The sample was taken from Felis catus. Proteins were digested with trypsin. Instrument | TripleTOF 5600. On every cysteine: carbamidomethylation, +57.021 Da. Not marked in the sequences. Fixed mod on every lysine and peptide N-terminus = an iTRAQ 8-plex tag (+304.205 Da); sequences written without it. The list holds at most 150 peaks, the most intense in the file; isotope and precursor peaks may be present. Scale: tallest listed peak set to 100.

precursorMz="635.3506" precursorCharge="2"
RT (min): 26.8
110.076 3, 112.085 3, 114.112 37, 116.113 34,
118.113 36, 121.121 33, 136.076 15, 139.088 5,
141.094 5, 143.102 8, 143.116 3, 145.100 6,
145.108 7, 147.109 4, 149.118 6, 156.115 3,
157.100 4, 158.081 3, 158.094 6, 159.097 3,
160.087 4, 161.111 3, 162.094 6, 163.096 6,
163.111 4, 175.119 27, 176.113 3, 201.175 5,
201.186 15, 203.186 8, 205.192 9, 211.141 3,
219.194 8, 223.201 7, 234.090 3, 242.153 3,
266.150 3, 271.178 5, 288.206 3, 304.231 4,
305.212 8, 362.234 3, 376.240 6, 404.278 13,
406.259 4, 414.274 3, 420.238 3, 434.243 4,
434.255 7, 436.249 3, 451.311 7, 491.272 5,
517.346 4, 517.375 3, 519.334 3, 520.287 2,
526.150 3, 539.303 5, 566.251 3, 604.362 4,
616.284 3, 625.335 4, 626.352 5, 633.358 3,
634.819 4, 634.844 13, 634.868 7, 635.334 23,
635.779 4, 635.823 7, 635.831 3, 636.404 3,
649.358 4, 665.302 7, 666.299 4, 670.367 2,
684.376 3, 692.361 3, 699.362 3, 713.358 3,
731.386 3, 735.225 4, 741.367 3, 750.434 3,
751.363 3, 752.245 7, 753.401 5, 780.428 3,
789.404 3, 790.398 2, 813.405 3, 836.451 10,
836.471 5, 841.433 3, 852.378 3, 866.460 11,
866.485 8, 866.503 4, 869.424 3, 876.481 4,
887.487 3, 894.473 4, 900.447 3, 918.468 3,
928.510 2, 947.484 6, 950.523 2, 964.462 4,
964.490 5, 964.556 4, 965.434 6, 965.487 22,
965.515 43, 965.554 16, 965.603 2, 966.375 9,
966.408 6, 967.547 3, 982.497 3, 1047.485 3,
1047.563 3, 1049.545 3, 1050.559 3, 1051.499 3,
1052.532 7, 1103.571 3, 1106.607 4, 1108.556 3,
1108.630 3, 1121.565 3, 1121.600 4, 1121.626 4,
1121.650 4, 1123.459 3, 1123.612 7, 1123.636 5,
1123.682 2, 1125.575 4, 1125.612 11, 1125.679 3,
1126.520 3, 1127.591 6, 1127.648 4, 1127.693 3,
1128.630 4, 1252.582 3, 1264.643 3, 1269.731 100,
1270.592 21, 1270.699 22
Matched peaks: 114.112 -> reporter; 116.113 -> reporter; 118.113 -> reporter; 121.121 -> reporter; 136.076 -> imm. Y; 158.094 -> y1-NH3; 175.119 -> y1; 271.178 -> y2-NH3; 288.206 -> y2; 305.212 -> whole tag; 406.259 -> a1; 434.255 -> b1; 491.272 -> b2; 626.352 -> parent-H2O++; 741.367 -> b4; 836.471 -> y7; 841.433 -> a5; 869.424 -> b5; 964.490 -> b6-H2O; 965.487 -> b6-NH3; 982.497 -> b6
Best match: EGYSQLLR
Confidence: favoured
Alternative assignments: EGRYERR (outside chance)
The fragments do not clearly separate these candidates.
Measured neutral mass: 1268.687 Da